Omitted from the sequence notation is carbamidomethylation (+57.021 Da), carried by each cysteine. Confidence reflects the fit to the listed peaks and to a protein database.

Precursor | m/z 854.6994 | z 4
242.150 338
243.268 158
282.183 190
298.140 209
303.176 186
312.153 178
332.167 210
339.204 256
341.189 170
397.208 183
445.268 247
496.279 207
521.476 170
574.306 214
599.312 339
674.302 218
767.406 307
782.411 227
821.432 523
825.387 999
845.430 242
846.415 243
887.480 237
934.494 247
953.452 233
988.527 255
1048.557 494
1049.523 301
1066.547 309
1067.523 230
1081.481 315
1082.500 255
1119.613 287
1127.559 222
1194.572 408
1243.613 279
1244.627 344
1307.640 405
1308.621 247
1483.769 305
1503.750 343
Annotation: 242.150: internal IGA | 303.176: y_3+ | 339.204: internal PLQ | 496.279: b_11++ | 574.306: b_13++ | 821.432: b_9+ | 934.494: b_10+ | 1048.557: b_12+ | 1081.481: y_9+ | 1194.572: y_10+ | 1307.640: y_11+ | 1503.750: y_13+
Peptide candidates:
* NVHLSGGVGIGGVLEPLQANPVIIEDNCFIGAR (prob. 90%)
PTMs: only the fixed ones
Elemental formula: C150H243N43O46S
Precursor error: -1.0 ppm
Intensity explained: 34%
Backbone bonds with an ion: 10 of 32
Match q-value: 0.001
Organism: Cupriavidus metallidurans
Order not shown by the fragments: N1-G9, L14-N20, P21-V22, E25-I30, G31-R33

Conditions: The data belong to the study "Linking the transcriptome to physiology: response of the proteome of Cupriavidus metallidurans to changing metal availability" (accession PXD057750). Taxon: Cupriavidus metallidurans CH34. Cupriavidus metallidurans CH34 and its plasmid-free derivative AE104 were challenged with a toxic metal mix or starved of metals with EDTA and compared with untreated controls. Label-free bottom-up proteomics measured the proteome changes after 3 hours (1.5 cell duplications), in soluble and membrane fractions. Conditions of this sample: medium: Tris-buffered mineral salt medium with sodium gluconate. The enzyme used for digestion was trypsin. Fragment spectra were generated by HCD and measured on Orbitrap Exploris 480.